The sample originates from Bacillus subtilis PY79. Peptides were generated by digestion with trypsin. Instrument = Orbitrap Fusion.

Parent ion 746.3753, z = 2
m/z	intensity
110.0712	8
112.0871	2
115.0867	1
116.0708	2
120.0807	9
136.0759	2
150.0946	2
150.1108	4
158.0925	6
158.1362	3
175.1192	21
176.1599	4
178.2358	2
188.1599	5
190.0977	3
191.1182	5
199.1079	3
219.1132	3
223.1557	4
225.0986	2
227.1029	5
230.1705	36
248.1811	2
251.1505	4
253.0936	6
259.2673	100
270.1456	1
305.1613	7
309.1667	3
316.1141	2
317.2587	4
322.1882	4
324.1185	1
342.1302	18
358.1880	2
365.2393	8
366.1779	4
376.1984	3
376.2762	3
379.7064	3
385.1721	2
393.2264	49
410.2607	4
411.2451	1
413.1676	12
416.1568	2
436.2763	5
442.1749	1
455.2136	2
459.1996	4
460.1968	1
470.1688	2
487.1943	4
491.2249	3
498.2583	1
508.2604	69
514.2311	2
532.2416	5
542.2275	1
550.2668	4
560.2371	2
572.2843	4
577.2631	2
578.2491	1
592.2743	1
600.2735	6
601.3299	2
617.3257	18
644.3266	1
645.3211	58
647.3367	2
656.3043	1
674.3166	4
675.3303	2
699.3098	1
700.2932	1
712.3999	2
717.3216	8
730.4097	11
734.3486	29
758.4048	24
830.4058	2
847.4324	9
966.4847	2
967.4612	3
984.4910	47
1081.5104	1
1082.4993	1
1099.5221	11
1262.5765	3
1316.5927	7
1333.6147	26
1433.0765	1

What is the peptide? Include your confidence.
  [+229.1629]-YDHLPEDAFR	99%

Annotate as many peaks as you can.
110.0712: imm. H | 112.0871: imm. R-17 | 120.0807: imm. F | 136.0759: imm. Y | 158.0925: y1-17 | 175.1192: y1 | 191.1182: int AF-28 | 199.1079: int PE-28 | 219.1132: int AF | 223.1557: int HL-28 | 225.0986: int DH-28 | 227.1029: int PE | 230.1705: tag ion | 251.1505: int HL | 253.0936: int DH | 305.1613: y2-17 | 316.1141: int EDA | 322.1882: y2 | 324.1185: int PED-18 | 342.1302: int PED | 365.2393: a1 | 366.1779: int DHL | 376.1984: y3-17 | 413.1676: int PEDA | 455.2136: int LPED | 491.2249: y4-17 | 508.2604: b2 | 550.2668: b7^2 | 560.2371: int PEDAF | 617.3257: a3 | 645.3211: b3 | 717.3216: y6-17 | 730.4097: a4 | 734.3486: y6 | 758.4048: b4 | 830.4058: y7-17 | 847.4324: y7 | 966.4847: b6-18 | 967.4612: y8-17 | 984.4910: b6 | 1081.5104: b7-18 | 1082.4993: y9-17 | 1099.5221: b7